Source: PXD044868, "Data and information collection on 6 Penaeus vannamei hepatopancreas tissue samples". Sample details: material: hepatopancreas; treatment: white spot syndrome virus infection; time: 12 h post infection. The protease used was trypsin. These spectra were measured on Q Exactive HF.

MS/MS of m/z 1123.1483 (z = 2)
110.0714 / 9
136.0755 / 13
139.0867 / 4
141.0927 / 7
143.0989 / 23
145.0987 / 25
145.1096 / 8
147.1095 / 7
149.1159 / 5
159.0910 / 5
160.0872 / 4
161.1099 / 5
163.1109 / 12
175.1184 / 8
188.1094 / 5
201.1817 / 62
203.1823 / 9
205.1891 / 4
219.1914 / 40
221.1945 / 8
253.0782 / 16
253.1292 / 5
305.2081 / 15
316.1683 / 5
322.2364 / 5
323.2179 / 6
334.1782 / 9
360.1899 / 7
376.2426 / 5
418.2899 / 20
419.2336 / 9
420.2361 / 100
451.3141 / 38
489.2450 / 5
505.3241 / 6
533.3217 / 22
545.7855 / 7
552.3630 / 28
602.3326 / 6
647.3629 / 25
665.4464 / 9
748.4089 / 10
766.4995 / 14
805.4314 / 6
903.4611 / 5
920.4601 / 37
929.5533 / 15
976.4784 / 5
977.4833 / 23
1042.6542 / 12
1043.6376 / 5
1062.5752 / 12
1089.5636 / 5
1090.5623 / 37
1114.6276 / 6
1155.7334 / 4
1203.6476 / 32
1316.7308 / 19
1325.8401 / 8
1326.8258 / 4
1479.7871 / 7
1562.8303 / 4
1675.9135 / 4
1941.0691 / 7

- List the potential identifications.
  [+304.2054]-DINTGDGIIIYTITK[+304.2054] - 0.99

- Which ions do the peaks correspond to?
  * 136.0755 = imm Y
* 420.2361 = b1
* 451.3141 = y1
* 505.3241 = a2
* 533.3217 = b2
* 552.3630 = y2
* 647.3629 = b3
* 665.4464 = y3
* 748.4089 = b4
* 766.4995 = y4
* 805.4314 = b5
* 920.4601 = b6
* 929.5533 = y5
* 977.4833 = b7
* 1042.6542 = y6
* 1090.5623 = b8
* 1114.6276 = precursor-NH3++
* 1155.7334 = y7
* 1203.6476 = b9
* 1316.7308 = b10
* 1325.8401 = y9
* 1479.7871 = b11
* 1562.8303 = b12-H2O
* 1675.9135 = b13-H2O